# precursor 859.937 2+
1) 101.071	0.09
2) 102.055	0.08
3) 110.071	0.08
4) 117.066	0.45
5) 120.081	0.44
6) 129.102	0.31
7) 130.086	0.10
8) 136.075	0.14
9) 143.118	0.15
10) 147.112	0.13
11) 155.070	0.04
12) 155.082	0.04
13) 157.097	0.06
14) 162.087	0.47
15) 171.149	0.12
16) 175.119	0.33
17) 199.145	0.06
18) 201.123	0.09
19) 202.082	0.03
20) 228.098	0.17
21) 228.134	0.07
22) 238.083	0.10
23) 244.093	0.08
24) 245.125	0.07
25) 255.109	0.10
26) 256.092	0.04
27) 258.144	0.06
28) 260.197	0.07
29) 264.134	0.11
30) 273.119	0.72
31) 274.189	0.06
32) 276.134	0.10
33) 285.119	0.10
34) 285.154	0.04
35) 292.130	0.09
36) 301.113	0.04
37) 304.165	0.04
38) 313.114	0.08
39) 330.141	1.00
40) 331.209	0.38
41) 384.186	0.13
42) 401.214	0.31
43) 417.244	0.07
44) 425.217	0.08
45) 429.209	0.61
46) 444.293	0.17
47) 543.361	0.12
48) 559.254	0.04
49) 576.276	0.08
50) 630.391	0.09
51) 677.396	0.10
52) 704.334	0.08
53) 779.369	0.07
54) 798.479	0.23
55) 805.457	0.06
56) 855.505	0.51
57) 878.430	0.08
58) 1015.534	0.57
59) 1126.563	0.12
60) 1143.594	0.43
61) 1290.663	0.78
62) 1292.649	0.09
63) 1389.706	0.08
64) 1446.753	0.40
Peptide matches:
- (cam)-SQGVFQC(cam)GPASVIGVR | fair, 70%
Neutral mass: 1717.859 Da
Assigned peaks:
mz,ion
175.119,y1
274.189,y2
331.209,y3
444.293,y4
543.361,y5
630.391,y6
798.479,y8
855.505,y9
1015.534,y10
1143.594,y11
1290.663,y12
1446.753,y14
273.119,b2
330.141,b3
429.209,b4
576.276,b5
704.334,b6
1126.563,y11-NH3
255.109,b2-H2O
256.092,b2-NH3
313.114,b3-NH3
559.254,b5-NH3
117.066,a1
245.125,a2
401.214,a4
129.102,GV-CO internal
155.082,GP internal
157.097,GV internal
258.144,ASV internal
276.134,FQ internal
285.154,QGV internal
304.165,GVF internal
101.071,immonium Q
120.081,immonium F

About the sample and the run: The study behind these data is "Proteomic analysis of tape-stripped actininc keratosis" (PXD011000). Origin (species): Homo sapiens. Experimental condition: material: skin stratum corneum (tape strip); clinical group: actinic keratosis lesion. The digestion used trypsin. For these measurements the instrument was Q Exactive and fragmentation was done by HCD.